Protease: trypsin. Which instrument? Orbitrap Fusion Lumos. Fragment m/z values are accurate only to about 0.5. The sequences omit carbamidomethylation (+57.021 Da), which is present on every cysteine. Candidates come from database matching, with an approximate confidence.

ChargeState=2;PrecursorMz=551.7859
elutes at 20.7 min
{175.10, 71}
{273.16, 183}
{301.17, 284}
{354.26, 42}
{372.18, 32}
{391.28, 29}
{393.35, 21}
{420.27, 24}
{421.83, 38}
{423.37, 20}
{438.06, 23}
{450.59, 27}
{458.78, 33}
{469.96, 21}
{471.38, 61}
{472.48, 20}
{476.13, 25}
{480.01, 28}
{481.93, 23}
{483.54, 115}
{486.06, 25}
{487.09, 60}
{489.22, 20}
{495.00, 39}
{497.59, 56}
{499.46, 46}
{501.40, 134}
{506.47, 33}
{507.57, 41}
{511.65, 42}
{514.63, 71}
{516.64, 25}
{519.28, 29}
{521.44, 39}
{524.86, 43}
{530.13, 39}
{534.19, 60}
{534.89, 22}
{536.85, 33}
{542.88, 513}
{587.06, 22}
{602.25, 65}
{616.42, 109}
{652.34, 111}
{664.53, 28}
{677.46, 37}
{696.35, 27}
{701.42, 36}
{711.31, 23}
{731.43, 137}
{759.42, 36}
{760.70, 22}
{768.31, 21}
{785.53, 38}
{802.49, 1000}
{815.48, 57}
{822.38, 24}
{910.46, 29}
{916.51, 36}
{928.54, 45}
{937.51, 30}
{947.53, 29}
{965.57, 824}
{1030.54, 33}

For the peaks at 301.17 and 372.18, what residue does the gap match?
That is a gap of 71.01, so it matches alanine (A) (residue mass 71.04).

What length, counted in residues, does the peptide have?
Peptide length = 9 residues.

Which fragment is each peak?
175.10 = y1, 273.16 = a2, 301.17 = b2, 354.26 = b3-18, 372.18 = b3, 483.54 = y8^2+, 501.40 = y4, 542.88 = p-18^2+, 602.25 = b5, 616.42 = y5, 701.42 = b6, 731.43 = y6, 785.53 = y7-17, 802.49 = y7, 910.46 = b8-18, 928.54 = b8, 947.53 = y8-18, 965.57 = y8

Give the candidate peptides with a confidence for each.
HYADDVVKR
Reliability: near certain

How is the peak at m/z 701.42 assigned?
The ion b6 gives the peak at m/z 701.42; it corresponds to the first 6 residues (HYADDV), charge 1+.

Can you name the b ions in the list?
b2, b3, b5, b6 and b8.

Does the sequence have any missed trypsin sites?
1 (after K8).